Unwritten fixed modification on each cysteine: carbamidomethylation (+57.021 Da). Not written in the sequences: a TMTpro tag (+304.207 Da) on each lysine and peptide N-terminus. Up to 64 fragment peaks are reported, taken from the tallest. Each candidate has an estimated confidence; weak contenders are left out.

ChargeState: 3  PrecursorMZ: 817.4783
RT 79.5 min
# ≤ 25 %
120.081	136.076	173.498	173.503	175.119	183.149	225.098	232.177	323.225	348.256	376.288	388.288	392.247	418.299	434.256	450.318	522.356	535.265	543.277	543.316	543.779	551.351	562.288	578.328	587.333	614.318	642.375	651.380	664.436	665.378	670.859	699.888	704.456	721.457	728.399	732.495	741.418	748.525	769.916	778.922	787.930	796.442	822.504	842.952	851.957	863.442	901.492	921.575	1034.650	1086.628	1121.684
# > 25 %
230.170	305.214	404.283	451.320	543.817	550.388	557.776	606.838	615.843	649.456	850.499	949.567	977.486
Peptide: VFLGEVHSGVSGTQVVVK
Confidence in the match: 99%
Elemental formula: C99[13C]14H186N24[15N]4O31 | Calculated mass: 2449.4190 Da | Precursor mass error: -2.4 ppm | Explained intensity: 67% | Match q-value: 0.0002 | Protein match: Apoptosis-associated tyrosine kinase (Aatk, A0ABK0M0C0) | Taxon: Rattus norvegicus
Peak identities: 120.081: imm. F, 225.098: int(HS), 305.214: whole tag, 376.288: a1, 404.283: b1, 451.320: y1, 543.817: b7^2, 550.388: y2, 551.351: b2, 578.328: b8-H2O^2, 587.333: b8^2, 606.838: b9-H2O^2, 615.843: b9^2, 649.456: y3, 664.436: b3, 665.378: b10^2, 699.888: b11-H2O^2, 721.457: b4, 728.399: b12-H2O^2, 748.525: y4, 778.922: b13-H2O^2, 787.930: b13^2, 822.504: a5, 842.952: b14-H2O^2, 850.499: b5, 851.957: b14^2, 901.492: b15^2, 921.575: a6, 949.567: b6, 1034.650: y7, 1086.628: b7, 1121.684: y8

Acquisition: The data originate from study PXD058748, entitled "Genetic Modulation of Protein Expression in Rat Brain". The biological source of the sample is Rattus norvegicus. Conditions of this sample: material: whole brain. Proteins were subjected to digestion with trypsin. Precursors were fragmented using HCD; instrument: Orbitrap Fusion.